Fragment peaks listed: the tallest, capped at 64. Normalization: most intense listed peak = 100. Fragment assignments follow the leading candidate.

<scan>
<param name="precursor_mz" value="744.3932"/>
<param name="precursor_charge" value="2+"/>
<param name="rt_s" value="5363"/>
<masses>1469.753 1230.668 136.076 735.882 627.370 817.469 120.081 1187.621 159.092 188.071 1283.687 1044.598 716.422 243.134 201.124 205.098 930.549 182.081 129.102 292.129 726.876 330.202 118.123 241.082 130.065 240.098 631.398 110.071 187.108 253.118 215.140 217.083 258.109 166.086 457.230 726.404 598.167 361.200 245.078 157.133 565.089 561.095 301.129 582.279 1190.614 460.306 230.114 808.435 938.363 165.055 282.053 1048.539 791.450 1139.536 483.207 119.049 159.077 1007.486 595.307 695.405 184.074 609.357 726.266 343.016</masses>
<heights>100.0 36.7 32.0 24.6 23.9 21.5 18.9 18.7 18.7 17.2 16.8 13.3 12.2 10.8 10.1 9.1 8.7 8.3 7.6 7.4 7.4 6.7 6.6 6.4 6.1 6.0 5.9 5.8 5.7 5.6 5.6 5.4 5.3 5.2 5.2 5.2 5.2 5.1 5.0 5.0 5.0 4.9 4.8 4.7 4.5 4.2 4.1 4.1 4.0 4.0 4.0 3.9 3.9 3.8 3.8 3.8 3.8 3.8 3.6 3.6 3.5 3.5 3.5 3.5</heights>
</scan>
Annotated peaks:
- y1+, 205.10
- y2+, 361.20
- y5+, 716.42
- y6+, 817.47
- y7+, 930.55
- y8+, 1044.60
- y9+, 1230.67
- b2+, 258.11
- b10+, 1283.69
- b2-H2O+, 240.10
- b2-NH3+, 241.08
- a2+, 230.11
- parent-NH3++, 735.88
- imm. W, 159.09
Call: QEWNLTNIKRW (prob. 99%)
PTMs: none
Monoisotopic mass: 1486.7681 Da
Precursor error: +2.5 ppm
Cleavages seen: 7 of 10
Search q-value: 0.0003
From protein: Talin-1 (TLN1, Q9Y490)
Protein positions: 349-359
Protein's organism: Homo sapiens

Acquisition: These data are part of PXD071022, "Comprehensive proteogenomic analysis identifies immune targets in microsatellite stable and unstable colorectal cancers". Derived from Homo sapiens. Conditions of this sample: material: primary tumor tissue (large intestine); clinical group: colorectal adenocarcinoma; extract: HLA class I peptides (W6/32 immunoprecipitation). The peptides under study were measured in the absence of a protease digestion step. Tandem mass spectra were obtained on Orbitrap Ascend.